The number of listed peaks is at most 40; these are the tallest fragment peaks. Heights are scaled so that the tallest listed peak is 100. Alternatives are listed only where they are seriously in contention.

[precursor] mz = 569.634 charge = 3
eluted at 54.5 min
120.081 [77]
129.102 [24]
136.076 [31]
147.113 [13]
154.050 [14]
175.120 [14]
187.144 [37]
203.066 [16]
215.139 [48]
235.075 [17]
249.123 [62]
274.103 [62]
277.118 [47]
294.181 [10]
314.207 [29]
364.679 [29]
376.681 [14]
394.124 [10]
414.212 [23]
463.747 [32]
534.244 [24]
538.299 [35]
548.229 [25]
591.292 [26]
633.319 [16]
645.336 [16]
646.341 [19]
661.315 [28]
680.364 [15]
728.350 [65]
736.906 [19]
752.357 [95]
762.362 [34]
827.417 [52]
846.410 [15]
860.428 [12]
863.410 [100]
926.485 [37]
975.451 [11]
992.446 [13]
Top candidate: SM[+15.9949]LANATDIKDLDRK, probability 0.90
Modifications: oxidation on M2
Molecular formula: C70H123N21O26S
Calculated monoisotopic mass: 1705.8669 Da
Backbone bonds with an ion: 3 of 14
Stretches of unproven order: S1-M2, A4-R14
Fragment ions: y1 (147.113) | y12 2+ (680.364) | y13 2+ (736.906) | b2 (235.075) | y1-H2O (129.102)
Likely co-fragmented peptide: FETTIDEER [z=2] - y1 (175.120) | b2 (277.118) | y4 (548.229) | y5 (661.315) | y6 (762.362) | y7 (863.410) | y8 (992.446)

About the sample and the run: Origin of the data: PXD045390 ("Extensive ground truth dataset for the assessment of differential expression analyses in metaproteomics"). Digestion: trypsin. Setup: Orbitrap Exploris 480, HCD.